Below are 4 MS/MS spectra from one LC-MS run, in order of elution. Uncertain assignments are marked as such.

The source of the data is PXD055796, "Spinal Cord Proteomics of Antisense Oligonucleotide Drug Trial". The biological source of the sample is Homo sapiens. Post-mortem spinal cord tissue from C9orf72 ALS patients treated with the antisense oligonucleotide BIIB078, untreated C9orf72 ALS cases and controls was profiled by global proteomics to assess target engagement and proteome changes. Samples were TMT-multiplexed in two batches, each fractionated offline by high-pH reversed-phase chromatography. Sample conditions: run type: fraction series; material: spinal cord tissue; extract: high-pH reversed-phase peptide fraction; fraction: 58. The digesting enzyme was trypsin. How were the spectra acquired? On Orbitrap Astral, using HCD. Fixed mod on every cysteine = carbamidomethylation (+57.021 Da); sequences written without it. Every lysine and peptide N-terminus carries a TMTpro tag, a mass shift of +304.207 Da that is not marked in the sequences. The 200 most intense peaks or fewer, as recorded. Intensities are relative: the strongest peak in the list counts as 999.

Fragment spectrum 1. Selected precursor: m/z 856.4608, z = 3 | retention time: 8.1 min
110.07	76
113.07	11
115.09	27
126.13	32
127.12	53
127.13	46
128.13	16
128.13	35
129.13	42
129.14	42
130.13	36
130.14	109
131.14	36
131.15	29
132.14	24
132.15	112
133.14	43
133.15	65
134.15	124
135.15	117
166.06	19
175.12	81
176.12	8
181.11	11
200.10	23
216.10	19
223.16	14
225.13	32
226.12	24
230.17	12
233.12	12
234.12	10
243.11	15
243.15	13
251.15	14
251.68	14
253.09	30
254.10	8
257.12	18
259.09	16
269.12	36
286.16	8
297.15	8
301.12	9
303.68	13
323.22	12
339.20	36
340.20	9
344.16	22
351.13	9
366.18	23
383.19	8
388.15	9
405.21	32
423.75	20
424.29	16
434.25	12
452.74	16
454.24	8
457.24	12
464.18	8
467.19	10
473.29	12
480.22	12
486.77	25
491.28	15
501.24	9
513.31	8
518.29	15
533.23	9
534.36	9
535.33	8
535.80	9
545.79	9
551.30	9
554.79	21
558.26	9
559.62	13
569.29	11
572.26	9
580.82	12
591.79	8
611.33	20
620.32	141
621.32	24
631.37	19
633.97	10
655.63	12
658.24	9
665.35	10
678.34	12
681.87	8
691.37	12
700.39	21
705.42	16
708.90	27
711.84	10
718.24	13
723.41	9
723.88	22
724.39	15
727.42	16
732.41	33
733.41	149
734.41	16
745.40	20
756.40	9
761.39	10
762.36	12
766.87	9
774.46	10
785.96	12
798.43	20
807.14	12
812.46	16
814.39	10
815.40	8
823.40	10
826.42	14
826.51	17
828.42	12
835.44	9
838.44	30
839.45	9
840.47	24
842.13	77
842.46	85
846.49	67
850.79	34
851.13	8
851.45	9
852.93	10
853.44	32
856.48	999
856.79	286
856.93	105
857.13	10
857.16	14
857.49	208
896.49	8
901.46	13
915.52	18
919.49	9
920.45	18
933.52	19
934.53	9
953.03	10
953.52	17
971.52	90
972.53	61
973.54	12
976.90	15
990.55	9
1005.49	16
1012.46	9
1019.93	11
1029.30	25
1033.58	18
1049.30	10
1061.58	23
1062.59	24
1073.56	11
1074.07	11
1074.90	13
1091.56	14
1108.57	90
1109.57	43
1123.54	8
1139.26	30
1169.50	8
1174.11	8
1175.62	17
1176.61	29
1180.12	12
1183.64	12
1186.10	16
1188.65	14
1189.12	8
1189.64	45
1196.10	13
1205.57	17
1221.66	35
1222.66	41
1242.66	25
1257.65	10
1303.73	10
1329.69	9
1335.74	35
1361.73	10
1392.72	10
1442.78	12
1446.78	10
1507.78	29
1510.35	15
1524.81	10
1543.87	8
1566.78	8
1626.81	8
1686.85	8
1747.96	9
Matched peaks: 175.12 -> y_1 +R | 405.21 -> y_3 +TE | 518.29 -> y_4 +L | 631.37 -> y_5 +L | 971.52 -> y_8 +DPQ | 1108.57 -> y_9 +H | 554.79 -> y_9^2 | 1221.66 -> y_10 +I | 611.33 -> y_10^2 | 491.28 -> b_2 +GE | 620.32 -> b_3 +E | 733.41 -> b_4 +I | 846.49 -> b_5 +L | 933.52 -> b_6 +S | 990.55 -> b_7 +G | 1061.58 -> b_8 +A | 286.16 -> y_2-H2O | 1091.56 -> y_9-NH3 | 545.79 -> y_9-H2O^2 | 745.40 -> y_12-NH3^2 | 852.93 -> y_15-NH3^2 | 915.52 -> b_6-H2O | 1329.69 -> b_10-NH3 | 665.35 -> b_10-NH3^2 | 1442.78 -> b_11-NH3 | 1073.56 -> b_17-NH3^2 | 1033.58 -> a_8 | 850.79 -> precursor-NH3^3 | 216.10 -> int SGA | 339.20 -> int PQL | 366.18 -> int IHD | 110.07 -> imm. H | 126.13 -> reporter ion | 127.12 -> reporter ion | 127.13 -> reporter ion | 128.13 -> reporter ion | 128.13 -> reporter ion | 129.13 -> reporter ion | 129.14 -> reporter ion | 130.13 -> reporter ion | 130.14 -> reporter ion | 131.14 -> reporter ion | 131.15 -> reporter ion | 132.14 -> reporter ion | 132.15 -> reporter ion | 133.14 -> reporter ion | 133.15 -> reporter ion | 134.15 -> reporter ion | 135.15 -> reporter ion | 176.12 -> y_1 iso1 | 340.20 -> int PQL iso1 | 621.32 -> b_3 iso1 | 734.41 -> b_4 iso1 | 851.13 -> precursor-NH3^3 iso1 | 934.53 -> b_6 iso1 | 972.53 -> y_8 iso1 | 1062.59 -> b_8 iso1 | 1109.57 -> y_9 iso1 | 1222.66 -> y_10 iso1
First choice: GEEILSGAQ[+0.9840]RIHDPQLLTER (confidence 90%)
Modifications: deamidation on Q9 | Error: -2.7 ppm | Order not shown by the fragments: G1-E2, Q9-R10, D13-Q15, T18-E19

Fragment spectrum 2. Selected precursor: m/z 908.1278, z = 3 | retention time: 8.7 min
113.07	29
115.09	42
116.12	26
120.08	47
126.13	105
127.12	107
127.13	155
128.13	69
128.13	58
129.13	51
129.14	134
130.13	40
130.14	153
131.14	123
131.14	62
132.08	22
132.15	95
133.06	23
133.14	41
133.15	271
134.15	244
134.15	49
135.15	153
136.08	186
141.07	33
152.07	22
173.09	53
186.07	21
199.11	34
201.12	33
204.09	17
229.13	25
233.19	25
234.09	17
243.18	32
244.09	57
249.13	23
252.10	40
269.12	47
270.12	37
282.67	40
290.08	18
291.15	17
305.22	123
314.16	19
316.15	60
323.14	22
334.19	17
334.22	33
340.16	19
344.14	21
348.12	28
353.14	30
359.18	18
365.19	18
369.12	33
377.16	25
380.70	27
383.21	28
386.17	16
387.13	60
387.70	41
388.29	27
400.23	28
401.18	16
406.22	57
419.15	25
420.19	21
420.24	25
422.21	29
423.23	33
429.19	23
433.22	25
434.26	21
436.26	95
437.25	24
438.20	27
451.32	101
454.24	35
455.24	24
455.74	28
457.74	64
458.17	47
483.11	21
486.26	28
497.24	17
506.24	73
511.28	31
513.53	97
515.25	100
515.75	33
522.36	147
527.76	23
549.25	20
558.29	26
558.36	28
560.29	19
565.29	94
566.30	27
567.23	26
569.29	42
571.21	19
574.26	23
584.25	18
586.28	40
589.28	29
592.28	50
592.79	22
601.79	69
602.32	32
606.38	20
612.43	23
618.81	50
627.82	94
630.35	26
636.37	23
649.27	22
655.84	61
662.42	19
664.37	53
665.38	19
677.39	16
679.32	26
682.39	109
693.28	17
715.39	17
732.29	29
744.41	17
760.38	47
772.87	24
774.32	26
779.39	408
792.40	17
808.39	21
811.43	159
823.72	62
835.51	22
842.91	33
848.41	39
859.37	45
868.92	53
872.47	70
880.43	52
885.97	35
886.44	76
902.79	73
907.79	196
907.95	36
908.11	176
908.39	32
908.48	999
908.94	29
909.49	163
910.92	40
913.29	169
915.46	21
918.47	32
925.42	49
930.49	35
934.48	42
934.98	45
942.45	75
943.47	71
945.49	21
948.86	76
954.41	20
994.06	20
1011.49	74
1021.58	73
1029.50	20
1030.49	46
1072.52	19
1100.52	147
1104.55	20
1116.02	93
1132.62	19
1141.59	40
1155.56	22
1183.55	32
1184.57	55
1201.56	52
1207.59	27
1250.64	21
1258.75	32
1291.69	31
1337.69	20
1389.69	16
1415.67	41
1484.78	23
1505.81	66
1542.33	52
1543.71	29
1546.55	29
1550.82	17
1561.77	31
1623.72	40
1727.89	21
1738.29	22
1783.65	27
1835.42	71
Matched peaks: 451.32 -> y_1 +K | 522.36 -> y_2 +A | 682.39 -> y_3 +C | 811.43 -> y_4 +E | 406.22 -> y_4^2 | 1021.58 -> y_6 +LP | 511.28 -> y_6^2 | 436.26 -> b_1 +M | 565.29 -> b_2 +E | 664.37 -> b_3 +V | 779.39 -> b_4 +D | 942.45 -> b_5 +Y | 1029.50 -> b_6 +S | 1100.52 -> b_7 +A | 1201.56 -> b_8 +T | 1415.67 -> b_10 +VD | 1011.49 -> b_6-H2O | 1183.55 -> b_8-H2O | 636.37 -> a_3 | 907.79 -> precursor^3 | 316.15 -> int TVD | 344.14 -> int EVD | 369.12 -> int PEC-H2O | 387.13 -> int PEC | 401.18 -> int DQ[+0.9840]R | 136.08 -> imm. Y | 305.22 -> cleaved tag | 126.13 -> reporter ion | 127.12 -> reporter ion | 127.13 -> reporter ion | 128.13 -> reporter ion | 128.13 -> reporter ion | 129.13 -> reporter ion | 129.14 -> reporter ion | 130.13 -> reporter ion | 130.14 -> reporter ion | 131.14 -> reporter ion | 131.14 -> reporter ion | 132.15 -> reporter ion | 133.14 -> reporter ion | 133.15 -> reporter ion | 134.15 -> reporter ion | 134.15 -> reporter ion | 135.15 -> reporter ion | 566.30 -> b_2 iso1
First choice: MEVDYSATVDQ[+0.9840]RLPECAK isolated at M+1 (confidence 85%)
Modifications: deamidation on Q11 | Order not shown by the fragments: V9-D10, Q11-R12, L13-P14

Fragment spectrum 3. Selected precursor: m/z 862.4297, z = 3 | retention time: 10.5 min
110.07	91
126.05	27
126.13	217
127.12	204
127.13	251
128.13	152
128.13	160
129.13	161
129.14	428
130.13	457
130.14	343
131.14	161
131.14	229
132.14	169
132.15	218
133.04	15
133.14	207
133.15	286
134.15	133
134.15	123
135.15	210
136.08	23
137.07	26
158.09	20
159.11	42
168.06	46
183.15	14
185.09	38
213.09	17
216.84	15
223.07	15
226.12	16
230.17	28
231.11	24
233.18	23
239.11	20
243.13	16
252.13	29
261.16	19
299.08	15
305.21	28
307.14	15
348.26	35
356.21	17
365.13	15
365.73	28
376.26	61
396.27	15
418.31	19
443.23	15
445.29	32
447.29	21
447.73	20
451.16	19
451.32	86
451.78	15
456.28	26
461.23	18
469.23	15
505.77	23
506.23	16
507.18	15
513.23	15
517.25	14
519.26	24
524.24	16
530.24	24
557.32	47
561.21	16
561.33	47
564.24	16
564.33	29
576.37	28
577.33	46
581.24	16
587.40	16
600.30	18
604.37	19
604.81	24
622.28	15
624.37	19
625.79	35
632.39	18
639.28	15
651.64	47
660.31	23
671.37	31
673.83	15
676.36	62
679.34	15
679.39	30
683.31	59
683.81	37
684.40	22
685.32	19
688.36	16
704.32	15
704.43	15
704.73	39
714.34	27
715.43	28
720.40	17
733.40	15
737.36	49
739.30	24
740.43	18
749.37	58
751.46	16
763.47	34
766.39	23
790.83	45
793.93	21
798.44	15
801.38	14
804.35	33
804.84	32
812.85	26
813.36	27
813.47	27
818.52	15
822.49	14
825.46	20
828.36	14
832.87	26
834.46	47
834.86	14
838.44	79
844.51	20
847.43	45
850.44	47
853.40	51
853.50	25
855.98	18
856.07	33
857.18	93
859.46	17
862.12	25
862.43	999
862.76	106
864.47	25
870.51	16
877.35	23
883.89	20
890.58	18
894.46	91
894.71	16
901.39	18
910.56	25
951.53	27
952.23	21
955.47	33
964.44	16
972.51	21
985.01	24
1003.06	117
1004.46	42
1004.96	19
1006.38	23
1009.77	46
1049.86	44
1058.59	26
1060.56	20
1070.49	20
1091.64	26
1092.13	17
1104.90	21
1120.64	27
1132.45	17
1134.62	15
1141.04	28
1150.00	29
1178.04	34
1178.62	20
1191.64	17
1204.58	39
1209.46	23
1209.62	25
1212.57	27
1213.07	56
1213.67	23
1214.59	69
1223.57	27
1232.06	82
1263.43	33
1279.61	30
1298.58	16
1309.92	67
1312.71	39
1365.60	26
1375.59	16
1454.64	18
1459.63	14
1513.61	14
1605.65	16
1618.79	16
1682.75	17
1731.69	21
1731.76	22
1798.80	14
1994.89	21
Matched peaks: 451.32 -> y_1 +K | 445.29 -> y_5^2 | 1091.64 -> y_7 +MA | 1618.79 -> y_11 | 955.47 -> y_14^2 +AGY | 376.26 -> b_1 +A | 447.29 -> b_2 +A | 561.33 -> b_3 +N | 676.36 -> b_4 +D | 1365.60 -> b_10 | 1004.46 -> y_15-NH3^2 | 348.26 -> a_1 | 862.43 -> precursor^3 | 136.08 -> imm. Y | 305.21 -> cleaved tag | 126.13 -> reporter ion | 127.12 -> reporter ion | 127.13 -> reporter ion | 128.13 -> reporter ion | 128.13 -> reporter ion | 129.13 -> reporter ion | 129.14 -> reporter ion | 130.13 -> reporter ion | 130.14 -> reporter ion | 131.14 -> reporter ion | 131.14 -> reporter ion | 132.14 -> reporter ion | 132.15 -> reporter ion | 133.14 -> reporter ion | 133.15 -> reporter ion | 134.15 -> reporter ion | 134.15 -> reporter ion | 135.15 -> reporter ion | 862.76 -> precursor^3 iso1 | 1004.96 -> y_15-NH3^2 iso1
First choice: AANDAGYFNDEMAPIEVK, carrying a sodium ion in place of a proton (+21.982 Da) at an undetermined site (confidence 40%)

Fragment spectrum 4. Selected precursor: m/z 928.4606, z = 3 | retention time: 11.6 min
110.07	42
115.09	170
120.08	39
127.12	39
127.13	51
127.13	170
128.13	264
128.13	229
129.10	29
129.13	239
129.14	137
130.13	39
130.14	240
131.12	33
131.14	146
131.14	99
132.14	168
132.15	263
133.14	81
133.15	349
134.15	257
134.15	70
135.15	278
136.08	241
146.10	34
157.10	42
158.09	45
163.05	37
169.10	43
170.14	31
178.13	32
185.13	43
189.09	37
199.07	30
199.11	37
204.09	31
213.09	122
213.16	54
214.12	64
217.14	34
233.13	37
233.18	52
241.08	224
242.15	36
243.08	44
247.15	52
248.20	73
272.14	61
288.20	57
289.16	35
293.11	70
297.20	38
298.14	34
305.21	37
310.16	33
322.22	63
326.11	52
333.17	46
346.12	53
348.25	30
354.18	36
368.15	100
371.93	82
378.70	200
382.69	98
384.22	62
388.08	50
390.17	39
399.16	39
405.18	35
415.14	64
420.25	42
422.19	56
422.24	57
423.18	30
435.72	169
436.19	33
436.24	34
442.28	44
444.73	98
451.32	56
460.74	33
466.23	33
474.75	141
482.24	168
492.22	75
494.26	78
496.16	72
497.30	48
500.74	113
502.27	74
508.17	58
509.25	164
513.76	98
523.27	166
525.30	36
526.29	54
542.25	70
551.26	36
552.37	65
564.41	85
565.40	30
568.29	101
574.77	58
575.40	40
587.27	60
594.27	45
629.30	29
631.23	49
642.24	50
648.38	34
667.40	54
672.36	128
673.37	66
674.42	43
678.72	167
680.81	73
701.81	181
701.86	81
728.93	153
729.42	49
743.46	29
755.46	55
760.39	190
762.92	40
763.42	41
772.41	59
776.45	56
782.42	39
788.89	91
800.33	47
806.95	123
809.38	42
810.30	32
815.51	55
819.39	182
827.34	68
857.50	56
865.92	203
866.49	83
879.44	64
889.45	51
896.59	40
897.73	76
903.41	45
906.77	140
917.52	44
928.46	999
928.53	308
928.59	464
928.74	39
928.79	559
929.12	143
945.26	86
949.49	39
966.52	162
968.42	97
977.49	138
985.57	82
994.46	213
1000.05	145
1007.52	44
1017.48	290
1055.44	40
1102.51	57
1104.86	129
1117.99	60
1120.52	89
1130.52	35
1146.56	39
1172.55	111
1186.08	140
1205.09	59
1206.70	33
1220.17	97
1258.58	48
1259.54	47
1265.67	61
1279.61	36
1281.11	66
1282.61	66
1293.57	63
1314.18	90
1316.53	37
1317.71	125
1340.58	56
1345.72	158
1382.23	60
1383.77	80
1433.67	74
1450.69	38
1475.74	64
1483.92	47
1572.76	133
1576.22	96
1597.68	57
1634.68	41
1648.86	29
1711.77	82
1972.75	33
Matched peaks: 451.32 -> y_1 +K | 552.37 -> y_2 +T | 667.40 -> y_3 +D | 782.42 -> y_4 +D | 966.52 -> y_6 +PS | 1265.67 -> y_9 +LAD | 525.30 -> b_2 +GY | 672.36 -> b_3 +F | 1017.48 -> b_6 +SEE | 949.49 -> y_6-NH3 | 474.75 -> y_6-H2O^2 | 1130.52 -> b_7-H2O | 701.81 -> b_9-NH3^2 | 497.30 -> a_2 | 928.46 -> precursor^3 | 120.08 -> imm. F | 136.08 -> imm. Y | 305.21 -> cleaved tag | 127.12 -> reporter ion | 127.13 -> reporter ion | 127.13 -> reporter ion | 128.13 -> reporter ion | 128.13 -> reporter ion | 129.13 -> reporter ion | 129.14 -> reporter ion | 130.13 -> reporter ion | 130.14 -> reporter ion | 131.14 -> reporter ion | 131.14 -> reporter ion | 132.14 -> reporter ion | 132.15 -> reporter ion | 133.14 -> reporter ion | 133.15 -> reporter ion | 134.15 -> reporter ion | 134.15 -> reporter ion | 135.15 -> reporter ion | 673.37 -> b_3 iso1
First choice: GYFSEEMN[+0.9840]RVLADPSDDTK (confidence 25%) / GYFSEEMNRVLADPSDDTK isolated at M+1 (confidence 5%)
Either deamidation, or the instrument picked a heavier isotope.